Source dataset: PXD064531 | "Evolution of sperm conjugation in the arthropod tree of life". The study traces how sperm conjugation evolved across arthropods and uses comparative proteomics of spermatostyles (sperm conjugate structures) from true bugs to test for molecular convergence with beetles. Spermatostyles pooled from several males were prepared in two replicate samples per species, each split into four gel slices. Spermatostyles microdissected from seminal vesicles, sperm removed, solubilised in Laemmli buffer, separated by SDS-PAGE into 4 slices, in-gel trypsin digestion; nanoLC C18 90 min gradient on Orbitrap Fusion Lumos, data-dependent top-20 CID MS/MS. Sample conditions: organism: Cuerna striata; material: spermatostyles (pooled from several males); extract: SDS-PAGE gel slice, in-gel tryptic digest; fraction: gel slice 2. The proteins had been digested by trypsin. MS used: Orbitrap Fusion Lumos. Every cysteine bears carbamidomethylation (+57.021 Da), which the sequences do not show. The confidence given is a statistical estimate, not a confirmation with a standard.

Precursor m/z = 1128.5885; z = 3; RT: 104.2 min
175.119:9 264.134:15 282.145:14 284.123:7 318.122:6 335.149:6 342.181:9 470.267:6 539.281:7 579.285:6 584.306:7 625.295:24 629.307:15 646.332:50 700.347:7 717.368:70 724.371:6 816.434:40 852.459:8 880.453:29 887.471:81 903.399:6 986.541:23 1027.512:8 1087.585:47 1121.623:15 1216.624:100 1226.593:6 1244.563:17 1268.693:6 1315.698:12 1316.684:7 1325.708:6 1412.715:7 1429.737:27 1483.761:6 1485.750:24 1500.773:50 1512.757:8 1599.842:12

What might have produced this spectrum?
1) LKPPFPADVGVFGCPTTVANVETVAVAPTICR [99%]

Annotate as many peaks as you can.
175.119: y1
335.149: y2
646.332: y5
717.368: y6
816.434: y7
887.471: y8
986.541: y9
1087.585: y10
1216.624: y11
1315.698: y12
1429.737: y13
1500.773: y14
1599.842: y15
1121.623: b11
1268.693: b12
1325.708: b13
1485.750: b14
318.122: y2-NH3
629.307: y5-NH3
700.347: y6-NH3
1412.715: y13-NH3
1483.761: y14-NH3
284.123: int(PAD)
342.181: int(PPF)
539.281: int(PADVGV)
625.295: int(PPFPAD)